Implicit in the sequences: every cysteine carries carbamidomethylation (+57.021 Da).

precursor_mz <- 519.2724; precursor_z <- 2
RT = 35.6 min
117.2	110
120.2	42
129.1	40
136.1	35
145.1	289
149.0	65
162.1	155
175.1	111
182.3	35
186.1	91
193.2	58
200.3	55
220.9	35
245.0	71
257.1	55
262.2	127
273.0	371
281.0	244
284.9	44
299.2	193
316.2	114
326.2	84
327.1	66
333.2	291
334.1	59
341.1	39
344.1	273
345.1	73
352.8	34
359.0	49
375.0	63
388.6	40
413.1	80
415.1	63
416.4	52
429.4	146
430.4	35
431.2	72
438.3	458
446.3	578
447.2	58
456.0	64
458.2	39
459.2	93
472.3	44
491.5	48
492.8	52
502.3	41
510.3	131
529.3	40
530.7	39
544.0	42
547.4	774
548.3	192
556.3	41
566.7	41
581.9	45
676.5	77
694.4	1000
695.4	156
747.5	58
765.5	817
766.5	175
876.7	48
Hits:
1) SGQAFTLASR [almost certain]
Modifications: none
Monoisotopic mass: 1036.5302 Da
Error: +0.1 ppm
Share of listed intensity explained: 71%
Cleavages seen: 8 of 9
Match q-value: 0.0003
What each peak is: a2 at 117.2, imm(F) at 120.2, b2 at 145.1, y1 at 175.1, y2 at 262.2, b3 at 273.0, a4 or y3-NH3 at 316.2, b4-H2O at 326.2, y3 at 333.2, b4 at 344.1, y4-NH3 at 429.4, y4-NH3 isotope at 430.4, y8-H2O^2 at 438.3, y4 at 446.3, y4 isotope at 447.2, prec-H2O^2 at 510.3, y5-H2O at 529.3, y5 at 547.4, y5 isotope at 548.3, y6 at 694.4, y6 isotope at 695.4, y7 at 765.5, y7 isotope at 766.5

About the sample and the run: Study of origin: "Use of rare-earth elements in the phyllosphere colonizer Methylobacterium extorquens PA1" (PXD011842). Sample from Methylorubrum extorquens PA1. Recorded for this sample: strain: PA1; material: bacterial cells. The peptides result from digestion with trypsin. Peptides were fragmented with HCD and the spectra were recorded on Orbitrap Fusion. Low-resolution MS/MS; allow 0.5 m/z on fragment masses.